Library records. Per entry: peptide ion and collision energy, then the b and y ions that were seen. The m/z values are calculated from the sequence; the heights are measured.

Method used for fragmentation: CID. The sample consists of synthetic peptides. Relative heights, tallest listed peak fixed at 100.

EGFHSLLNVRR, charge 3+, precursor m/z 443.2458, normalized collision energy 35
429.269; I=100 y7 2+
449.725; I=47 b8 2+
497.799; I=37 y8 2+
385.753; I=17 y6 2+
571.333; I=11 y9 2+
175.119; I=8 y1
577.309; I=7 b10 2+
329.211; I=7 y5 2+
599.844; I=5 y10 2+
272.669; I=5 y4 2+
471.199; I=3 b4
558.231; I=3 b5
499.259; I=2 b9 2+
544.331; I=2 y4
331.220; I=2 y2
334.140; I=2 b3
187.071; I=1 b2
215.648; I=1 y3 2+
657.415; I=1 y5
671.315; I=1 b6
336.161; I=1 b6 2+
166.114; I=1 y2 2+
784.399; I=1 b7
236.103; I=1 b4 2+
898.442; I=1 b8
770.500; I=1 y6
997.510; I=1 b9

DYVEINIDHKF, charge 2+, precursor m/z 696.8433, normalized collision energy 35
1015.521; I=100 y8
886.478; I=91 y7
773.394; I=91 y6
557.798; I=90 y9 2+
279.098; I=73 b2
507.209; I=68 b4
431.240; I=45 y3
639.330; I=45 y10 2+
378.166; I=43 b3
1114.589; I=40 y9
546.267; I=39 y4
294.181; I=32 y2
620.293; I=29 b5
508.264; I=28 y8 2+
1099.505; I=26 b9
847.420; I=25 b7
659.351; I=24 y5
550.256; I=15 b9 2+
734.336; I=12 b6
1227.600; I=12 b10
962.447; I=10 b8
443.743; I=8 y7 2+
330.179; I=2 y5 2+
387.201; I=1 y6 2+

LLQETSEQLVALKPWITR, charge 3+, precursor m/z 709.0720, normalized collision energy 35
950.020; I=100 y16 2+
821.470; I=36 y14 2+
770.946; I=25 y13 2+
492.803; I=8 y8 2+
727.417; I=8 b13 2+
727.430; I=8 y12 2+
672.356; I=7 b6
672.383; I=7 y5
662.909; I=5 y11 2+
542.337; I=5 y9 2+
355.234; I=4 b3
227.175; I=4 b2
585.324; I=4 b5
484.277; I=4 b4
1006.562; I=3 y17 2+
400.742; I=3 y6 2+
598.879; I=3 y10 2+
800.478; I=2 y6
336.695; I=2 y5 2+
1141.610; I=1 b10
1042.542; I=1 b9
775.943; I=1 b14 2+
1325.731; I=1 b12
457.285; I=1 y7 2+
913.562; I=1 y7
801.399; I=1 b7
976.049; I=1 b17 2+
1083.667; I=1 y9
1212.647; I=1 b11
575.330; I=1 y4
925.525; I=1 b16 2+
984.599; I=1 y8
929.457; I=1 b8
276.167; I=1 y2
1196.751; I=1 y10
389.251; I=1 y3
288.169; I=1 y4 2+
1453.826; I=1 b13
1453.853; I=1 y12

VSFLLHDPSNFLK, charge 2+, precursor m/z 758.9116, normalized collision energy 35
705.393; I=100 y6
957.479; I=71 y8
812.430; I=62 b7
820.420; I=35 y7
1070.563; I=24 y9
697.403; I=21 b6
665.861; I=18 y11 2+
709.377; I=10 y12 2+
1370.710; I=10 b12
1257.626; I=8 b11
592.327; I=8 y10 2+
479.243; I=8 y8 2+
629.317; I=7 b11 2+
447.260; I=7 b4
560.344; I=7 b5
535.785; I=6 y9 2+
1110.558; I=5 b10
334.176; I=4 b3
1183.647; I=3 y10
407.265; I=3 y3
521.308; I=2 y4
260.197; I=2 y2
555.783; I=2 b10 2+
685.859; I=2 b12 2+
349.205; I=2 b6 2+
608.340; I=2 y5
996.515; I=1 b9
1330.715; I=1 y11
909.483; I=1 b8
455.245; I=1 b8 2+
353.200; I=1 y6 2+
1417.747; I=1 y12

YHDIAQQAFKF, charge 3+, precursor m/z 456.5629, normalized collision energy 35
512.287; I=100 y4
441.250; I=94 y3
428.701; I=87 b7 2+
364.672; I=72 b6 2+
601.801; I=71 b10 2+
640.345; I=67 y5
420.224; I=40 y7 2+
600.278; I=39 b5
384.706; I=24 y6 2+
166.086; I=21 y1
320.676; I=21 y5 2+
529.241; I=19 b4
728.336; I=19 b6
464.220; I=13 b8 2+
294.181; I=12 y2
300.642; I=10 b5 2+
602.809; I=9 y10 2+
537.754; I=8 b9 2+
1074.500; I=8 b9
301.130; I=5 b2
768.404; I=4 y6
256.647; I=4 y4 2+
416.156; I=3 b3
856.395; I=3 b7
839.441; I=2 y7
927.432; I=2 b8
476.766; I=1 y8 2+
1067.552; I=1 y9
265.124; I=1 b4 2+
221.128; I=1 y3 2+
1204.611; I=1 y10
147.594; I=1 y2 2+
952.525; I=1 y8

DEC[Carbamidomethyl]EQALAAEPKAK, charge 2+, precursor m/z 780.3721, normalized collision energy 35
714.414; I=100 y7
443.298; I=76 y4
658.337; I=56 y12 2+
722.859; I=55 y13 2+
643.377; I=48 y6
733.246; I=24 b6
572.340; I=24 y5
405.107; I=9 b3
534.150; I=7 b4
662.209; I=7 b5
707.319; I=6 b13 2+
671.801; I=5 b12 2+
346.245; I=3 y3
245.077; I=3 b2
578.322; I=2 y11 2+
414.253; I=1 y8 2+
218.150; I=1 y2

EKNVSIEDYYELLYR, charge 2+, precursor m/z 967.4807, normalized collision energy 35
1463.705; I=100 y11
1263.589; I=95 y9
1019.520; I=49 y7
1134.547; I=45 y8
1376.673; I=38 y10
856.456; I=24 y6
1676.817; I=23 y13
1562.774; I=20 y12
564.350; I=17 y4
915.442; I=17 b8
902.959; I=16 y14 2+
693.393; I=14 y5
451.266; I=10 y3
338.182; I=7 y2
471.256; I=6 b4
1596.779; I=5 b13
671.372; I=5 b6
800.415; I=5 b7
1483.695; I=5 b12
1370.611; I=5 b11
372.188; I=4 b3
1078.505; I=3 b9
1241.568; I=3 b10
1759.843; I=3 b14
558.288; I=2 b5
880.425; I=2 b14 2+
838.912; I=1 y13 2+
458.225; I=1 b8 2+
685.809; I=1 b11 2+
732.356; I=1 y11 2+
632.298; I=1 y9 2+
621.288; I=1 b10 2+
688.840; I=1 y10 2+
742.351; I=1 b12 2+
510.263; I=1 y7 2+
1804.912; I=1 y14

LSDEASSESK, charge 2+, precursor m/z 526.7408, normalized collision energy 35
852.358; I=100 y8
608.289; I=37 y6
537.251; I=36 y5
939.390; I=32 y9
201.123; I=20 b2
737.331; I=20 y7
445.193; I=17 b4
450.219; I=17 y4
516.230; I=14 b5
426.683; I=11 y8 2+
470.199; I=10 y9 2+
819.337; I=9 b8
234.145; I=8 y2
316.150; I=8 b3
603.262; I=5 b6
363.187; I=4 y3
906.369; I=3 b9
269.129; I=1 y5 2+
690.294; I=1 b7
369.169; I=1 y7 2+
304.648; I=1 y6 2+